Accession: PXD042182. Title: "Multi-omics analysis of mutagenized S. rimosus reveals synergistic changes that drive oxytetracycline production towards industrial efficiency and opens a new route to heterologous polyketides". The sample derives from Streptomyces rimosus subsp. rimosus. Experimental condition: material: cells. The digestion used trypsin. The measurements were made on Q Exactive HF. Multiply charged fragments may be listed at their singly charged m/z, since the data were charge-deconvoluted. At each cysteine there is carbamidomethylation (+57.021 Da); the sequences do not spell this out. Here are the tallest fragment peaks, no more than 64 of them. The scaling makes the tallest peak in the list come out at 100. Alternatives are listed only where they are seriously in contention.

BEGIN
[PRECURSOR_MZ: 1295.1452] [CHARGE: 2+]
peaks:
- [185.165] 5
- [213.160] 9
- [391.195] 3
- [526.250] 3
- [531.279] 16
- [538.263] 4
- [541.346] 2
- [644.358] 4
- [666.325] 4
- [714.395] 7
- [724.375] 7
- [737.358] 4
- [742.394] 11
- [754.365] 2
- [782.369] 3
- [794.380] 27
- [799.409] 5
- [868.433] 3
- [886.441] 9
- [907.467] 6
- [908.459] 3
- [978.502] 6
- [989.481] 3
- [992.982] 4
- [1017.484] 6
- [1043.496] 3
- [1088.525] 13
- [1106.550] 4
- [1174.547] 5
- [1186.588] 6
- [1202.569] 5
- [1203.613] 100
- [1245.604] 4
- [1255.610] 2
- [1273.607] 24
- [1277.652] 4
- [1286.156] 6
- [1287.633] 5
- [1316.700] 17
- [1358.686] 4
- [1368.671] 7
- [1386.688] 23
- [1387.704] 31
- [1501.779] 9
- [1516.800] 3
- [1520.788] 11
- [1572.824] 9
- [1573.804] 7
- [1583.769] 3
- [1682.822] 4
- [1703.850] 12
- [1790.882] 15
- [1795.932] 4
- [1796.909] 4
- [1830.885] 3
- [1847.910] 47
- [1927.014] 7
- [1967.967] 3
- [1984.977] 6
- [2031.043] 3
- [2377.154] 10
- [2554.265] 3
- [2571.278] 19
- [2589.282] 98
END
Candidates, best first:
1. VIGSFTHGSMANALPQAIGAQFTDR: secure
Chemical formula: C113H177N33O35S | Intensity explained: 80% | Cleavages seen: 20 of 24 | Protein: Pyruvate dehydrogenase (Ubiquinone) (poxB, A0ABY3YVT6) | Residues: 403-427
Annotation: 185.17 (a2+); 213.16 (b2+); 391.20 (y3+); 538.26 (y4+); 666.33 (y5+); 714.40 (a7+); 724.38 (b7-H2O+); 737.36 (y6+); 742.39 (b7+); 794.38 (y7+); 799.41 (b8+); 868.43 (b9-H2O+); 886.44 (b9+); 907.47 (y8+); 978.50 (y9+); 992.98 (y19++); 1017.48 (b10+); 1043.50 (y20++); 1088.53 (b11+); 1106.55 (y10+); 1186.59 (y11-NH3+); 1202.57 (b12+); 1203.61 (y11+); 1245.60 (y24++); 1255.61 (b13-H2O+); 1273.61 (b13+); 1286.16 (parent-H2O++); 1316.70 (y12+); 1358.69 (a14+); 1368.67 (b14-H2O+); 1386.69 (b14+); 1501.78 (y14+); 1572.82 (y15+); 1682.82 (b17+); 1703.85 (y16+); 1790.88 (y17+); 1795.93 (b18+); 1830.89 (y18-NH3+); 1847.91 (y18+); 1967.97 (y19-NH3+); 1984.98 (y19+); 2377.15 (y23+); 2589.28 (parent+)